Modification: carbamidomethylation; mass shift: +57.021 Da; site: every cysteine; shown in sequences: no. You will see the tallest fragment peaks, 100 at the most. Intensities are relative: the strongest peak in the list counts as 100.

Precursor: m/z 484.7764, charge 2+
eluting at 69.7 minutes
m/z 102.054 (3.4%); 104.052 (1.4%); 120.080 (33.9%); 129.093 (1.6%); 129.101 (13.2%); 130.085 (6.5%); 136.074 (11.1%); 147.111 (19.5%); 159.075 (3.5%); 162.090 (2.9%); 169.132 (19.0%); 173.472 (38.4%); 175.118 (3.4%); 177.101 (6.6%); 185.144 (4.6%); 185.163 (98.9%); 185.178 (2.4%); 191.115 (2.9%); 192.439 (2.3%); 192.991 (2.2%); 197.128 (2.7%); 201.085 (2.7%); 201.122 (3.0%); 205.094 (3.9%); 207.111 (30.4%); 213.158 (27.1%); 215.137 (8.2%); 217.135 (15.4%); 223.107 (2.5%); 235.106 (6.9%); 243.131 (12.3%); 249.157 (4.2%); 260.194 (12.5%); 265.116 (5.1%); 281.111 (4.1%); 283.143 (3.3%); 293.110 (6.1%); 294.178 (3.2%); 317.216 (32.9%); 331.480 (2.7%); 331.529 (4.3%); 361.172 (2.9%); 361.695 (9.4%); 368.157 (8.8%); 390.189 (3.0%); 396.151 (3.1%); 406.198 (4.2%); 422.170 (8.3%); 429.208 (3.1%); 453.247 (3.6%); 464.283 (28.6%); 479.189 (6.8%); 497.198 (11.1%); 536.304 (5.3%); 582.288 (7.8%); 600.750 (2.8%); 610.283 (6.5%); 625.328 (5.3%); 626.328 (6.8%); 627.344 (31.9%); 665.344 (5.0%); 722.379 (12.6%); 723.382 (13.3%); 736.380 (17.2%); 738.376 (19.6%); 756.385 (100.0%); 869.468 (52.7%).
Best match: VLEYFGLK
Confidence: 99%
Precursor mass error: +0.4 ppm; Share of listed intensity explained: 65%; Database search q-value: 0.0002
What each peak is: {"imm. E": 102.054, "imm. F": 120.080, "y1-18": 129.101, "y1-17": 130.085, "imm. Y": 136.074, "y1": 147.111, "int. FG-28": 177.101, "a2": 185.163, "int. FG": 205.094, "b2": 213.158, "int. LE-28": 215.137, "int. LE": 243.131, "y2": 260.194, "int. EY-28": 265.116, "int. EY": 293.110, "y3": 317.216, "int. YFG": 368.157, "y4": 464.283, "int. EYFG": 497.198, "y5": 627.344, "y6-18": 738.376, "y6": 756.385, "y7": 869.468}

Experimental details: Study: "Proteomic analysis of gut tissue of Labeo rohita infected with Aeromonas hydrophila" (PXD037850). Material from Labeo rohita was analysed. Sample details: material: intestine tissue; treatment: vehicle (PBS injection); time: 48 hours post infection. Cleavage enzyme: trypsin. MS/MS on Orbitrap Fusion, fragmentation by HCD.